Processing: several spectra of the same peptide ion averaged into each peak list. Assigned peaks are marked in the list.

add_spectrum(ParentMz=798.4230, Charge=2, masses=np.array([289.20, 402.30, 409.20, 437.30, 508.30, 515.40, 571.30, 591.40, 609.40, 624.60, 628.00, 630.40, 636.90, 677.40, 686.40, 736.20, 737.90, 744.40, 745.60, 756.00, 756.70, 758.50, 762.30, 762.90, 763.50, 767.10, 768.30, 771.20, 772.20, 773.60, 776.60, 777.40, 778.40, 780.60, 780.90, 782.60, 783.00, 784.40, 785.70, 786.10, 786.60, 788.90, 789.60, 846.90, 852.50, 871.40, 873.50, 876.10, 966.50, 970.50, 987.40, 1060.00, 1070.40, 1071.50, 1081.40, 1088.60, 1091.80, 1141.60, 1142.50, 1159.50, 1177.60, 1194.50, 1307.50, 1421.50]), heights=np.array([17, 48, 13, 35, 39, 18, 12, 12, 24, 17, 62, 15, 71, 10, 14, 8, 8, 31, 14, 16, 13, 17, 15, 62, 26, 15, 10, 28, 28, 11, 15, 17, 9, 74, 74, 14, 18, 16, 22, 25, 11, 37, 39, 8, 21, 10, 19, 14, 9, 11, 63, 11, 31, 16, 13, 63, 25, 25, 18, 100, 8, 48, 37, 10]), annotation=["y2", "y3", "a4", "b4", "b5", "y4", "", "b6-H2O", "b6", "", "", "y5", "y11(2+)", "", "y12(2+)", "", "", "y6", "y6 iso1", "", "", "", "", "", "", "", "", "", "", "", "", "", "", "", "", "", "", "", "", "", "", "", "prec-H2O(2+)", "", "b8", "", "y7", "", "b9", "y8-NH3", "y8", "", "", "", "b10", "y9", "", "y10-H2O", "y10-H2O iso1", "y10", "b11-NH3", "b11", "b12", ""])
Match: Q[-17.0265]LVIATNENDILNR (0.99)
Chemical formula: C68H114N20O24; Explained intensity: 50%; Backbone bonds with an ion: 11 of 13; From protein: Threonine synthase (thrc, Q42598); Position in protein: 290-303; Species: Schizosaccharomyces pombe; Residues the ladder does not order: Q1-L2, N13-R14

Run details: organism=Schizosaccharomyces pombe. Method used for fragmentation: CID. Fragment masses are of low resolution, good to about 0.5 m/z.